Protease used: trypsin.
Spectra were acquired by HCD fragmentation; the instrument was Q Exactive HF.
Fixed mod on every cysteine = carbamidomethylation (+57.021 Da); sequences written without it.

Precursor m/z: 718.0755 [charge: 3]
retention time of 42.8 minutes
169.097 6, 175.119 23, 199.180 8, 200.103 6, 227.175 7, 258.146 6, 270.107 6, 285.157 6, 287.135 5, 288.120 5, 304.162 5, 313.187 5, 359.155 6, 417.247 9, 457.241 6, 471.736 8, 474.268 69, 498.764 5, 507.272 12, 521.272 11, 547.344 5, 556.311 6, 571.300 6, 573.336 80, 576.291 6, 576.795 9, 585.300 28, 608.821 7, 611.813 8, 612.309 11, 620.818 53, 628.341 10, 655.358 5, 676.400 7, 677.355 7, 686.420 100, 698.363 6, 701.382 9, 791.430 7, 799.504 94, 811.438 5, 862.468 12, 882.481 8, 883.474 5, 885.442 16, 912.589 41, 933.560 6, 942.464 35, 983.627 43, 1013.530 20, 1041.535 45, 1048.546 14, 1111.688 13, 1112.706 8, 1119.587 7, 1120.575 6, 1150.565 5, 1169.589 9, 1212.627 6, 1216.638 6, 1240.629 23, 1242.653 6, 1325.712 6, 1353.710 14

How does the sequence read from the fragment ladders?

The precursor's neutral mass is 2151.205 Da, given m/z 718.0755 and charge 3+.

y series | from C-terminus | start H2O + H+ (19.018):
y1 175.119: +156.101 = R
y2 304.162: +129.043 = E
y3 417.247: +113.085 = L/I
y4 474.268: +57.021 = G
y5 573.336: +99.068 = V
y6 686.420: +113.084 = L/I
y7 799.504: +113.084 = L/I
y8 912.589: +113.085 = L/I
y9 983.627: +71.038 = A
y10 1111.688: +128.061 = Q
What is left from the last y ion to MH+: 1040.52 = a gap, not read here

The b-ion series, read from the N-terminus, with a start of 1.007 (one proton):
b(n) 288.120: +287.113 = maybe T + W; order not shown
b(n) 359.155: +71.035 = A
b(n) 628.341: +269.186 = maybe L/I + R; order not shown
b(n) 885.442: +257.101 = maybe A + W, or C(+57.02) + P, or E + Q; order not shown
b(n) 942.464: +57.022 = G
b(n) 1041.535: +99.071 = V
b(n) 1169.589: +128.054 = Q
b(n) 1240.629: +71.040 = A
b(n) 1353.710: +113.081 = L/I

Reading, N- to C-terminus: <287.113>A<269.186><257.101>GVQALLLVGLER (unresolved stretches are given as masses). Each L may be isoleucine.

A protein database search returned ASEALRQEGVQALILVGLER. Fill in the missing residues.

Gap 287.113 -> ASE (287.112)
Gap 269.186 -> LR (269.185)
Gap 257.101 -> QE (257.101)
Calculated mass 2151.201 Da; observed 2151.205 Da.

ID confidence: 0.99
Marked peaks:
y1 175.12
y2 304.16
y3 417.25
y4 474.27
y5 573.34
y6 686.42
y7 799.50
y8 912.59
y9 983.63
y10 1111.69
b3 288.12
b4 359.16
b6 628.34
b8 885.44
b9 942.46
b9++ 471.74
b10 1041.54
b10++ 521.27
b11 1169.59
b11++ 585.30
b12 1240.63
b12++ 620.82
b13 1353.71
b13++ 677.36
y2-NH3 287.14
y4-NH3 457.24
y5-NH3 556.31
y10-H2O++ 547.34
b3-H2O 270.11
b11-H2O++ 576.29
b12-H2O++ 611.81
b12-NH3++ 612.31
a12 1212.63
a13 1325.71
int(LI-CO) 199.18
int(QA) 200.10
int(LI) 227.18
int(GVQ) 285.16
int(QAL) 313.19